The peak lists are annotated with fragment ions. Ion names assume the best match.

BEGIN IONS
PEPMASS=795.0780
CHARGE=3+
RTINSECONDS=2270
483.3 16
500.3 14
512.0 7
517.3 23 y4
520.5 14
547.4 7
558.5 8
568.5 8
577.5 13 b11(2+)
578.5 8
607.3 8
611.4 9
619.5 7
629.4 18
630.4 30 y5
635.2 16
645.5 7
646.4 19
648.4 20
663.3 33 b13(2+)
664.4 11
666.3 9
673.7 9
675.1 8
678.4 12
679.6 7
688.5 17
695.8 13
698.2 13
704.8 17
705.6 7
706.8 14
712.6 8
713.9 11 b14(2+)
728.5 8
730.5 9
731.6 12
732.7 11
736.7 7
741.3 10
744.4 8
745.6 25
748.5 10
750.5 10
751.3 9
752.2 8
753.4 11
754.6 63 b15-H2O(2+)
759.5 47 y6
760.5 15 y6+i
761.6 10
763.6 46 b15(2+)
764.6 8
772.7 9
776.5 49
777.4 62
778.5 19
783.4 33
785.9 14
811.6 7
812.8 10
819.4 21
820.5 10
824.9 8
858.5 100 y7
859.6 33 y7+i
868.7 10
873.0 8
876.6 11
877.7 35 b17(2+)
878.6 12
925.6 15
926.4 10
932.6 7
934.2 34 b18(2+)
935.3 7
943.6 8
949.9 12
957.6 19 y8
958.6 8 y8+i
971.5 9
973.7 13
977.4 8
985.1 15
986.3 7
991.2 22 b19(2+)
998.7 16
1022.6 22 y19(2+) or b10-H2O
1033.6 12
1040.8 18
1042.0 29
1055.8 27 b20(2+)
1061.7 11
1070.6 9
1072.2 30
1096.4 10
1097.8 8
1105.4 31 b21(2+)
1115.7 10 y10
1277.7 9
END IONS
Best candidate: NPKGQATITEIDGTVVEINEVR (prob. 0.90)
Theoretical neutral mass: 2382.2391 Da
Mass error: -11.3 ppm
From protein: DNA-directed RNA polymerase subunit beta' (rpoC, P37871)
Protein positions: 964-985
Order not fixed by the main ion series: N1-I11

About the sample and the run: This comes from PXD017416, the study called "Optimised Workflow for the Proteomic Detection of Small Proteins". The sample material stems from Bacillus subtilis subsp. subtilis str. 168. Sample conditions: strain: 168 trp+; material: cells (intracellular proteins); extract: Arg-C digest; method: LTQ Orbitrap Elite, CID. These are CID spectra. Fragment masses are of low resolution, good to about 0.5 m/z.